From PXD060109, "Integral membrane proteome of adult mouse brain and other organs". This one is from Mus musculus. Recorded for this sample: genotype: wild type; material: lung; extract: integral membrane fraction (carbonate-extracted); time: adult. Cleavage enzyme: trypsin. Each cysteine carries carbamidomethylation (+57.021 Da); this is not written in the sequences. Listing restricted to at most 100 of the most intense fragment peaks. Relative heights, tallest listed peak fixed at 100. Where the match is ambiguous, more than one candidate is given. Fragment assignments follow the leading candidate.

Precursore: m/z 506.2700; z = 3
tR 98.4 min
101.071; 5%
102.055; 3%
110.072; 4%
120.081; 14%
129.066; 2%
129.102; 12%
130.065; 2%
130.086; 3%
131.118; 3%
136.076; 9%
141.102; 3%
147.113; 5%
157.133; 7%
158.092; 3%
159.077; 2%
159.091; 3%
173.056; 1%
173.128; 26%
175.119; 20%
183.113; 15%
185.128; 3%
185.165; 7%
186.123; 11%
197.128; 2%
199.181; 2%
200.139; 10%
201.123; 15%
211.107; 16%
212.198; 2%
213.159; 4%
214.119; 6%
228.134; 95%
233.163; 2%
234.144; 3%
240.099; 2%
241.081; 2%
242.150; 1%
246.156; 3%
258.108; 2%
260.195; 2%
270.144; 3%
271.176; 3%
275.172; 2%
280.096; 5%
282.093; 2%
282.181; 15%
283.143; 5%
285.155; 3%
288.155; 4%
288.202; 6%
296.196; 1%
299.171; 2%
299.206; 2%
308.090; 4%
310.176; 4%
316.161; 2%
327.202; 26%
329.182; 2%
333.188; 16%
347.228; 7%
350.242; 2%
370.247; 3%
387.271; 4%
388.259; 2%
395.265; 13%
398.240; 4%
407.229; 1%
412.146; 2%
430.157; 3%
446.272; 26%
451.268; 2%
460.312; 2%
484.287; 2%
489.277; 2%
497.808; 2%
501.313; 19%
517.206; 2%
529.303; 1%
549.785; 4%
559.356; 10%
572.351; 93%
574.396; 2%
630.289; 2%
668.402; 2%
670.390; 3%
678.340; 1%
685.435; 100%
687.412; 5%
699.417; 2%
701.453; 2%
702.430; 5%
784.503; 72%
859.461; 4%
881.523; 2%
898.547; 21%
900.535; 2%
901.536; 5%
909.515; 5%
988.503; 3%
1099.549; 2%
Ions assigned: 173.13 (a2), 446.27 (y4), 175.12 (y1), 333.19 (y3), 183.11 (b2-18), 201.12 (b2), 559.36 (y5), 101.07 (imm(Q)), 687.41 (y6), 288.16 (b3), 859.46 (y8), 549.79 (y10-18^2), 988.50 (y9), 102.06 (imm(E)), 670.39 (y6-17), 271.18 (y5-18^2), 270.14 (b3-18), 246.16 (y2), 158.09 (y1-17), 316.16 (y3-17), 529.30 (b5)
Match: SLSLQEGDQLLSAR
Certainty: 0.99
Runners-up: none found
Modified residues: none | Elemental formula: C63H109N19O24 | Mass error: -0.7 ppm | Explained intensity: 20% | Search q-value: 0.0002 | Species: Mus musculus | Neutral mass: 1515.788 Da | Residues whose order the peaks leave open: S1-L2, L4-Q5, G7-D8